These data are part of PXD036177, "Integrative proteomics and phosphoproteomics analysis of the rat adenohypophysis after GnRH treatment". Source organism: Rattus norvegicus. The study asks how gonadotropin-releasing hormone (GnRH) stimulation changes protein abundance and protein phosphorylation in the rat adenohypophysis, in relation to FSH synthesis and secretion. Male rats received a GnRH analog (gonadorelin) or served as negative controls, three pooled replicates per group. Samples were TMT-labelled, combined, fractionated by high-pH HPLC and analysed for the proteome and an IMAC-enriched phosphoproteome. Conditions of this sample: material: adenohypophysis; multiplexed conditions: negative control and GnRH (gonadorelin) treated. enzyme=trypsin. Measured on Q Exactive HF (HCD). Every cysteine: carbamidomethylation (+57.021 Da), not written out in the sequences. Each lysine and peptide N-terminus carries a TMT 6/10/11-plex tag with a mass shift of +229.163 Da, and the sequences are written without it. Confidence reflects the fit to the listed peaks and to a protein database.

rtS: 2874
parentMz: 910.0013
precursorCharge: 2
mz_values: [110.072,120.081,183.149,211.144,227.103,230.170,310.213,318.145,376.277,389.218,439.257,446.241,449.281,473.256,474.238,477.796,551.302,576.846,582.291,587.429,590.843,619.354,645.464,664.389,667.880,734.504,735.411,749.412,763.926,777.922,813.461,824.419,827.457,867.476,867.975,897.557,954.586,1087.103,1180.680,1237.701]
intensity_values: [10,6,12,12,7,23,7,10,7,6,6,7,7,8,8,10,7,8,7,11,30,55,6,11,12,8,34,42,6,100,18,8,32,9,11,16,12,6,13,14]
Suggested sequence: KFYGPEGPYGVF (0.99)
Modified residues: only the fixed ones
Precursor error: +6.7 ppm
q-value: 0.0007
Measured neutral mass: 1817.988 Da
Termini: one end was not made by the enzyme
Order taken from the database: P5-E6
Identified fragments: 582.291 is y5, 587.429 is b1, 734.504 is b2, 897.557 is b3, 954.586 is b4, 1180.680 is b6, 590.843 is b6(2+), 1237.701 is b7, 619.354 is b7(2+), 667.880 is b8(2+), 749.412 is b9(2+), 777.922 is b10(2+), 827.457 is b11(2+), 227.103 is internal PE, 318.145 is internal YGP, 120.081 is imm(F), 230.170 is whole tag